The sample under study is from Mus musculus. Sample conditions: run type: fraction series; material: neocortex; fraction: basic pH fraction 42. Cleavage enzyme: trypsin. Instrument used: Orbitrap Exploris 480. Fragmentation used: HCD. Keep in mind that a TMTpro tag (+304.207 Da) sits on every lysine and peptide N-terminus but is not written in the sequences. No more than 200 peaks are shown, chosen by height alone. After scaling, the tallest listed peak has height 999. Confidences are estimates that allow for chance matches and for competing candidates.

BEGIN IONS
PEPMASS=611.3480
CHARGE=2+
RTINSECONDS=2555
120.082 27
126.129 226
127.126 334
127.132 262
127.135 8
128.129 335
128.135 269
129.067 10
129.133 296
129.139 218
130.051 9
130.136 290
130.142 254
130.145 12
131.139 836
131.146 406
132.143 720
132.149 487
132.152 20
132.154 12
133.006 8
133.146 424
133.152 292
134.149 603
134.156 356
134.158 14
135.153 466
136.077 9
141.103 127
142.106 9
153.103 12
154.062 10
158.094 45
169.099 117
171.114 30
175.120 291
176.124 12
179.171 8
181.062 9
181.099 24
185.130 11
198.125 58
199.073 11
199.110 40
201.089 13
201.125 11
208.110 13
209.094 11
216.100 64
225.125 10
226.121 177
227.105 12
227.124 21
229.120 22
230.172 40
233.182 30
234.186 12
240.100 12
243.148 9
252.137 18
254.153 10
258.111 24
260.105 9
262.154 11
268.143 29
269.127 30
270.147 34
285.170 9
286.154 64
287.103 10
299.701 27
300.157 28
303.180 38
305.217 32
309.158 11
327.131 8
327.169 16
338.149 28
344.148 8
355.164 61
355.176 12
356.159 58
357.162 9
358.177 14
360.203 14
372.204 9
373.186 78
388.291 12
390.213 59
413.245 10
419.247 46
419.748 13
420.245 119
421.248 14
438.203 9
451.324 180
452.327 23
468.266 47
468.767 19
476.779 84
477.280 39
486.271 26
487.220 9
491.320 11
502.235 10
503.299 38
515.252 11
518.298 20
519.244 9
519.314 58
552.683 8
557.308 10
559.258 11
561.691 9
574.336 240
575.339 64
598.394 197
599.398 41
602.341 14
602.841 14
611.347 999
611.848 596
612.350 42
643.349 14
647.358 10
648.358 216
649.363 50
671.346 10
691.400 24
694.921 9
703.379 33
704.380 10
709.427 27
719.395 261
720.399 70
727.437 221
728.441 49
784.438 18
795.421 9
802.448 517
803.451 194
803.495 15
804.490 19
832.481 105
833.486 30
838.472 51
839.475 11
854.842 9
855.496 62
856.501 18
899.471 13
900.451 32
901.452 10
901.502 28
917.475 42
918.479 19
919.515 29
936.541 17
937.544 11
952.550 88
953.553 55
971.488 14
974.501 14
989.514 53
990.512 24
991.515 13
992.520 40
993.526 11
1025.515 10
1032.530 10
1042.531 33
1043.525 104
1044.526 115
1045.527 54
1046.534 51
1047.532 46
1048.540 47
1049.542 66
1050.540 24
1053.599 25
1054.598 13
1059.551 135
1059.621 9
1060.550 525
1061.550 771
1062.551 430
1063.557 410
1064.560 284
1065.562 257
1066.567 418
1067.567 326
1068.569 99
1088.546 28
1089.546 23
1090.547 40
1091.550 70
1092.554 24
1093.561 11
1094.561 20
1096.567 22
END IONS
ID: DVEALSQR
Match probability: 0.99
Theoretical neutral mass: 1220.6686 Da | Precursor mass error: +10.5 ppm | Explained intensity: 60% | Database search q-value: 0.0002 | Taxon: Mus musculus | Observed mass: 1220.681 Da | Order taken from the database: none
Peak identities: 175.120 y1 +R, 303.180 y2 +Q, 390.213 y3 +S, 503.299 y4 +L, 574.336 y5 +A, 703.379 y6 +E, 802.448 y7 +V, 420.245 b1 +D, 519.314 b2 +V, 648.358 b3 +E, 719.395 b4 +A, 832.481 b5 +L, 919.515 b6 +S, 158.094 y1-NH3, 285.170 y2-H2O, 286.154 y2-NH3, 372.204 y3-H2O, 373.186 y3-NH3, 486.271 y4-NH3, 243.148 y4-H2O^2, 557.308 y5-NH3, 784.438 y7-H2O, 901.502 b6-H2O, 491.320 a2, 691.400 a4, 804.490 a5, 602.341 p-H2O^2, 611.347 p^2, 300.157 int. VEA, 413.245 int. VEAL, 305.217 intact tag, 126.129 reporter, 127.126 reporter, 127.132 reporter, 127.135 reporter, 128.129 reporter, 128.135 reporter, 129.133 reporter, 129.139 reporter, 130.136 reporter, 130.142 reporter, 130.145 reporter, 131.139 reporter, 131.146 reporter, 132.143 reporter, 132.149 reporter, 132.152 reporter, 132.154 reporter, 133.146 reporter, 133.152 reporter, 134.149 reporter, 134.156 reporter, 134.158 reporter, 135.153 reporter, 176.124 y1 13C, 421.248 b1 13C, 575.339 y5 13C, 602.841 p-H2O^2 13C, 611.848 p^2 13C, 612.350 p^2 13C2, 649.363 b3 13C, 704.380 y6 13C, 720.399 b4 13C, 803.451 y7 13C, 833.486 b5 13C